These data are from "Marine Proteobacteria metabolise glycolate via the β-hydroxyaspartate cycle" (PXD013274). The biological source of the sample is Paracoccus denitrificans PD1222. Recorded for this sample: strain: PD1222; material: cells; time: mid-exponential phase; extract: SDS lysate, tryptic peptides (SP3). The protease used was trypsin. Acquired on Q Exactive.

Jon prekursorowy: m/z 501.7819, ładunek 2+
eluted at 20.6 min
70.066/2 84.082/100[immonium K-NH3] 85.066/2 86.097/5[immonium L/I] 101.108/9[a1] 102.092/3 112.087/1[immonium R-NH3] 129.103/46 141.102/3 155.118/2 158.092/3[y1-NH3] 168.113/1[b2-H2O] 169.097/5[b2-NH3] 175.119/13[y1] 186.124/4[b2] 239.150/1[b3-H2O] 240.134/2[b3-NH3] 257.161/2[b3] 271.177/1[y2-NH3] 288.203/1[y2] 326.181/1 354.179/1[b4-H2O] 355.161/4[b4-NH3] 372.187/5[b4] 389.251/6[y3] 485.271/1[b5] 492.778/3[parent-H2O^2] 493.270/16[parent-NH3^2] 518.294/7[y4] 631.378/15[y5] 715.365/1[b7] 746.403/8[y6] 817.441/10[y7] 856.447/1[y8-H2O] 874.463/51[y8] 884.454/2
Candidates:
  KGADIETLR (0.99)
Elemental formula: C42H75N13O15
Theoretical neutral mass: 1001.5506 Da
Error: -1.3 ppm
Matched intensity: 82%
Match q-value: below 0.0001
Protein's organism: Paracoccus denitrificans
Measured neutral mass: 1001.549 Da